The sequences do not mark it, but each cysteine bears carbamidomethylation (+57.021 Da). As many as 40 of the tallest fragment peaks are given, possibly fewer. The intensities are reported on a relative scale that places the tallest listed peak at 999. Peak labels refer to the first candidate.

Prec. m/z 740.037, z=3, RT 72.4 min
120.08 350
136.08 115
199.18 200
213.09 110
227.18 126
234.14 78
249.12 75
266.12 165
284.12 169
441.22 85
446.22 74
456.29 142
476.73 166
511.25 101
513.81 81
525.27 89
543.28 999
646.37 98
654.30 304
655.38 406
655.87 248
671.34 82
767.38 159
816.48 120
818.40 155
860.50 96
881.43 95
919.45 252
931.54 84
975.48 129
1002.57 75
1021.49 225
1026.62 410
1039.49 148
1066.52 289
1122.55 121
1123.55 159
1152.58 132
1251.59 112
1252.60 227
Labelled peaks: y2 +SK at 234.14 | y4 +PD at 446.22 | y5 +P at 543.28 | y6 +Q at 671.34 | y7 +F at 818.40 | y8 +T at 919.45 | y9 +F at 1066.52 | b2 +HQ at 266.12 | b5 +PYQ at 654.30 | b6 +L at 767.38 | b7 +N at 881.43 | b7(2+) at 441.22 | b8(2+) +A at 476.73 | b9 +S at 1039.49 | b10 +L at 1152.58 | y5-18 at 525.27 | b9-18 at 1021.49 | b9-18(2+) at 511.25 | PD internal at 213.09 | FT internal at 249.12 | imm. F at 120.08 | imm. Y at 136.08
Candidate sequences: {"HQPYQLNASLFTFQPPDSK": "99%"}
Modified residues: none
Formula: C102H148N26O30
Calculated monoisotopic mass: 2217.0855 Da
Bonds covered: 13 of 18
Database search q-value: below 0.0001
Observed mass: 2217.089 Da
Stretches of unproven order: H1-Q2, P3-Q5, P16-D17, S18-K19

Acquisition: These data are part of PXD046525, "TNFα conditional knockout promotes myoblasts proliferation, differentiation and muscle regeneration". Biological source: Mus musculus. Recorded for this sample: material: primary myoblasts; genotype: floxed control (Tnf flox); time: 2 days differentiation; extract: nuclear protein fraction. Proteolysis was carried out with trypsin. Instrument and fragmentation method: Orbitrap Exploris 480, HCD.